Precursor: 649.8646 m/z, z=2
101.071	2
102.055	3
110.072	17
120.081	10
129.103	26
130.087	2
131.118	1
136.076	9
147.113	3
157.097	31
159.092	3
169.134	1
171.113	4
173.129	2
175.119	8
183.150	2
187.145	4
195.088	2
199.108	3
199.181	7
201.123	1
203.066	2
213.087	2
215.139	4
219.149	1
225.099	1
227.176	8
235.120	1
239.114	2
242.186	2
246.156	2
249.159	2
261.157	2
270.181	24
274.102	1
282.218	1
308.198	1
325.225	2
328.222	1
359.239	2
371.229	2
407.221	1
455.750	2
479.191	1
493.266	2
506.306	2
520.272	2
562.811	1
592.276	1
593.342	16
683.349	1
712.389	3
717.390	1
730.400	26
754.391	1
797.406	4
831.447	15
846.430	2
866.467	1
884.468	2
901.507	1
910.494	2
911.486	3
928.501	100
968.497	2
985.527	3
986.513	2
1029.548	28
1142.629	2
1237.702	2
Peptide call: [+43.0058]-LLTPTHSFLAR
Reliability: 90%
Modifications: carbamylation on the N-terminus
Molecular formula: C59H95N17O16
Calculated monoisotopic mass: 1297.7143 Da
Matched intensity: 79%
Cleavages seen: 10 of 10
Source protein: Ensconsin (MAP7, Q14244)
Location: 229-239
Taxon: Homo sapiens
Precursor neutral mass: 1297.715 Da
Order not shown by the fragments: none
Matched peaks: 928.501 -> y8, 157.097 -> b1, 1029.548 -> y9, 730.400 -> y6, 129.103 -> a1, 270.181 -> b2, 110.072 -> immonium H, 593.342 -> y5, 831.447 -> y7, 120.081 -> immonium F, 175.119 -> y1, 171.113 -> int. TP-28, 215.139 -> int. LT, 187.145 -> int. LT-28, 712.389 -> y6-18, 199.108 -> int. TP, 506.306 -> y4, 910.494 -> y8-18, 1142.629 -> y10, 371.229 -> b3, 242.186 -> a2, 239.114 -> int. TH, 246.156 -> y2, 455.750 -> y8-18^2, 359.239 -> y3, 562.811 -> b10^2, 225.099 -> int. HS, 407.221 -> y7-18^2, 683.349 -> int. PTHSFL

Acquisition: Material from Homo sapiens was analysed. Sample details: strain: MCF7; material: whole cell lysate; extract: affinity pull-down on immobilised UNC0965 (biotinylated UNC0638). The peptides come from proteins digested with trypsin. Spectra were acquired on Q Exactive. The software merged each recognised isotope cluster into one peak at charge 1.